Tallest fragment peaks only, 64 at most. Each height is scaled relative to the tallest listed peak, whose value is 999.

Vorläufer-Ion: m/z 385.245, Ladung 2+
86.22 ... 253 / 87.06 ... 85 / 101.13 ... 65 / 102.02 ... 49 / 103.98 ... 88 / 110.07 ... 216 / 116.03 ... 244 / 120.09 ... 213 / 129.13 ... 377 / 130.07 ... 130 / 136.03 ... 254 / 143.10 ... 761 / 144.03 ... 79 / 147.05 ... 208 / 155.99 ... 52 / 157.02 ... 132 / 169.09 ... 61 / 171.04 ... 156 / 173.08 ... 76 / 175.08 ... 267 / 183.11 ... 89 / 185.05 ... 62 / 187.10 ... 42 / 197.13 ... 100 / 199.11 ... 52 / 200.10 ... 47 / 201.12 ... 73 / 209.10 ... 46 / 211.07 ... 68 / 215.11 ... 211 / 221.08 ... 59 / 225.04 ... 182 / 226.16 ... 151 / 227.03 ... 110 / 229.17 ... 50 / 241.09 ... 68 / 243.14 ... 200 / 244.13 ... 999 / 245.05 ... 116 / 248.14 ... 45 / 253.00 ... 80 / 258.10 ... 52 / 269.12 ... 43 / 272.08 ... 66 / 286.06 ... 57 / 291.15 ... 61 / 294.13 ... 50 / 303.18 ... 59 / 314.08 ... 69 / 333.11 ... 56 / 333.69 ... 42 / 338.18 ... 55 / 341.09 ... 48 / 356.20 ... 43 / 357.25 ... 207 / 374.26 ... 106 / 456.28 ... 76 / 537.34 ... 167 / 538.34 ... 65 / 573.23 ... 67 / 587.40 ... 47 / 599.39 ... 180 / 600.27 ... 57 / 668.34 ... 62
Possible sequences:
#1 AVE[+14.0157]VLPK, probability 0.90
Mods: methylation on E3 | Elemental formula: C36H64N8O10 | Calculated monoisotopic mass: 768.4745 Da | Explained intensity: 38% | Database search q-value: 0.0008 | From protein: Gelsolin (GSN, P06396) | Protein positions: 578-584 | Neutral mass: 768.475 Da | Residues the ladder does not order: A1-V2
Assignments: 244.13 [y2]; 143.10 [a2]; 129.13 [y1-H2O]; 147.05 [y1]; 357.25 [y3]; 599.39 [y5]; 171.04 [b2]; 456.28 [y4]; 314.08 [b3]; 600.27 [y5 iso1]; 286.06 [a3]

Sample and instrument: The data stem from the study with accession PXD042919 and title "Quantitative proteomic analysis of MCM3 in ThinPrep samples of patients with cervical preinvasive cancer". The material is from Homo sapiens. Conditions of this sample: material: cervical cytology cells (ThinPrep liquid-based sample); method: Orbitrap Fusion, DDA. Protease: trypsin. Expect fragment mass errors of up to 0.5 m/z.